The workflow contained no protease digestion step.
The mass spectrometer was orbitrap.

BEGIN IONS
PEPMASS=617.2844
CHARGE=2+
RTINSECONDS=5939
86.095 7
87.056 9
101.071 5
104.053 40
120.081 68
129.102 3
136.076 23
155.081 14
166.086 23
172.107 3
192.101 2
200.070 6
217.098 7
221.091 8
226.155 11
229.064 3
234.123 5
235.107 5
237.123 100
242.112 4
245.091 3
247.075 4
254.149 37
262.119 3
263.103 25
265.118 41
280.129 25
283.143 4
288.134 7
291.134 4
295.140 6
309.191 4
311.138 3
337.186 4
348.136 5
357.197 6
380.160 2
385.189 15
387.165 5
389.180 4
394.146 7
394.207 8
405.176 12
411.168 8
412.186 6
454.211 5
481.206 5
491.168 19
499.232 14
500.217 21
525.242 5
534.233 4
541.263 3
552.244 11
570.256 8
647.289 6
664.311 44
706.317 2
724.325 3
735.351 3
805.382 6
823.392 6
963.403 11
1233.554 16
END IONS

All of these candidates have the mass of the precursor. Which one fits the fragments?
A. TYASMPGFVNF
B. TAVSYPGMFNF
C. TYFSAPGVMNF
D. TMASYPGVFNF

Candidate C: TYFSAPGVMNF. Matches among the b and y ions: 3 for A, 2 for B, 10 for C and 2 for D.

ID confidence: almost certain, 99%
Peak annotations: 87.056 (imm(N)), 104.053 (imm(M)), 120.081 (imm(F)), 136.076 (imm(Y)), 155.081 (int PG), 166.086 (y1), 217.098 (int FS-H2O), 235.107 (int FS), 237.123 (a2), 254.149 (int PGV), 262.119 (y2-H2O), 263.103 (y2-NH3), 265.118 (b2), 280.129 (y2), 283.143 (int YF-CO), 311.138 (int YF), 385.189 (int PGVM), 394.146 (y3-NH3), 411.168 (y3), 412.186 (b3), 481.206 (b4-H2O), 499.232 (int PGVMN), 552.244 (b5-H2O), 570.256 (b5), 647.289 (y6-NH3), 664.311 (y6), 706.317 (b7-H2O), 724.325 (b7), 735.351 (y7), 805.382 (b8-H2O), 823.392 (b8), 1233.554 (prec)